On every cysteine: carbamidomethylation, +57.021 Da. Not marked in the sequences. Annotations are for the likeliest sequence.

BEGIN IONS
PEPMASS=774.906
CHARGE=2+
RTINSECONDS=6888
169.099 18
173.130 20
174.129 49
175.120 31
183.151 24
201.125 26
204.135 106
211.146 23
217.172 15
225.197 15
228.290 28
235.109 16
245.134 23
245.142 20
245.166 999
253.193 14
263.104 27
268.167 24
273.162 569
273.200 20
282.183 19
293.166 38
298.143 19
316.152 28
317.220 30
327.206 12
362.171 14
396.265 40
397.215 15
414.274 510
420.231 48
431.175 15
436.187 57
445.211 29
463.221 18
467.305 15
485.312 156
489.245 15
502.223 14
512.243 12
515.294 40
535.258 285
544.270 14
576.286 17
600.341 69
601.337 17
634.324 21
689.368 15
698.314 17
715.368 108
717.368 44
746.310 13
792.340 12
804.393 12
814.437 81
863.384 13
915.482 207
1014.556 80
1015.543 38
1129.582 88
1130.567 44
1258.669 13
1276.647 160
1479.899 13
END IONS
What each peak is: 204.135 is y2, 317.220 is y3, 414.274 is y4, 485.312 is y5, 600.341 is y6, 715.368 is y7, 814.437 is y8, 915.482 is y9, 1014.556 is y10, 1129.582 is y11, 1276.647 is y12, 273.162 is b2, 420.231 is b3, 535.258 is b4, 634.324 is b5, 396.265 is y4-H2O, 717.368 is b6-H2O, 245.166 is a2, 169.099 is int. AP, 173.130 is int. VT-CO, 183.151 is int. PL-CO, 201.125 is int. VT, 211.146 is int. PL, 235.109 is int. FD-CO, 263.104 is int. FD, 268.167 is int. PLG, 282.183 is int. APL, 298.143 is int. DVT-H2O, 316.152 is int. DVT, 362.171 is int. FDV, 463.221 is int. FDVT
Candidates:
* (+26)-VFFDVTVDDAPLGK (85%)
Modified residues: an acetaldehyde adduct on the N-terminus | Calculated mass: 1547.7872 Da | Share of listed intensity explained: 84% | Bond coverage: 11 of 13 | Precursor neutral mass: 1547.797 Da | Order not fixed by the main ion series: V1-F2, G13-K14

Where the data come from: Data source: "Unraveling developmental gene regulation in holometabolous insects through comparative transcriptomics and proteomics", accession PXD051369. Material from Bombyx mori was analysed. Experimental condition: material: whole animal; time: egg, freshly laid (white); stage: egg. Digest: trypsin. Acquisition details: instrument Orbitrap Exploris 480, fragmentation HCD.